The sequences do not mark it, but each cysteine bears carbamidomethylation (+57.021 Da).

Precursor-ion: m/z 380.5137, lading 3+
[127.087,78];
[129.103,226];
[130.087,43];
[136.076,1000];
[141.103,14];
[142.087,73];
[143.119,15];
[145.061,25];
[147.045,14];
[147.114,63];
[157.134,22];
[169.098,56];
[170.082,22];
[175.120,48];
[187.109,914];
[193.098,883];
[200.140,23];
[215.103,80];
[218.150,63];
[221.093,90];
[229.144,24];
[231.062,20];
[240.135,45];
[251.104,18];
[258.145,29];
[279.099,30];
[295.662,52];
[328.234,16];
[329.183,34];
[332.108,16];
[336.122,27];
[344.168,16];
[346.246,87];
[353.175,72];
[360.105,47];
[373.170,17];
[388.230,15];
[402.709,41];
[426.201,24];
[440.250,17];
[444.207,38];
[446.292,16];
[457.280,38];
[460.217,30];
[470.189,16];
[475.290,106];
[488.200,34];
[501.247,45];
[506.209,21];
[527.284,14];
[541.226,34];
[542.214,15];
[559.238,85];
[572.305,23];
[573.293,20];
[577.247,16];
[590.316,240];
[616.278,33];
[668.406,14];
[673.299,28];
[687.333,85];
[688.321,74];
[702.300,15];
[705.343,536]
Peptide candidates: {"GYN(+0.98)VN(+0.98)DEKAK": "99%"}
Molecular formula: C48H74N12O20 | Precursor error: +4.4 ppm | Explained intensity: 86% | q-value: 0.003 | Protein: Brain acid soluble protein 1 (BASP1, P80723) | Neutral mass: 1138.519 Da
Fragment annotation: 136.076 [imm. Y], 187.109 [int N(+0.98)V-CO], 193.098 [a(2)], 705.343 [y(6)], 590.316 [y(5)], 129.103 [y(1)-H2O], 475.290 [y(4)], 221.093 [b(2)], 346.246 [y(3)], 687.333 [y(6)-H2O], 215.103 [int N(+0.98)V], 688.321 [y(6)-NH3], 353.175 [y(6)(2+)], 147.114 [y(1)], 218.150 [y(2)], 295.662 [y(5)(2+)], 360.105 [int N(+0.98)DE], 240.135 [int EK-H2O], 130.087 [y(1)-NH3], 402.709 [y(7)(2+)], 457.280 [y(4)-H2O], 444.207 [int DEKA], 329.183 [int EKA], 488.200 [int N(+0.98)DEK], 279.099 [int YN(+0.98)], 258.145 [int EK], 336.122 [b(3)], 229.144 [y(4)-H2O(2+)], 572.305 [y(5)-H2O], 200.140 [y(2)-H2O], 231.062 [int N(+0.98)D], 573.293 [y(5)-NH3], 251.104 [int YN(+0.98)-CO], 373.170 [int DEK], 344.168 [y(6)-H2O(2+)], 328.234 [y(3)-H2O]

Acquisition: This sample is of Homo sapiens origin. The study quantifies dehydroalanine and dehydrobutyrine modifications on human lens proteins as a function of donor age and age-related nuclear cataract. Lenses from donors of different age groups, with or without cataract, were dissected into regions and fractionated by solubility before label-free proteomics. Recorded for this sample: material: lens fiber cells; extract: urea-insoluble fraction; lens region: outer nucleus. The digesting enzyme was trypsin. Acquired on Q Exactive with HCD.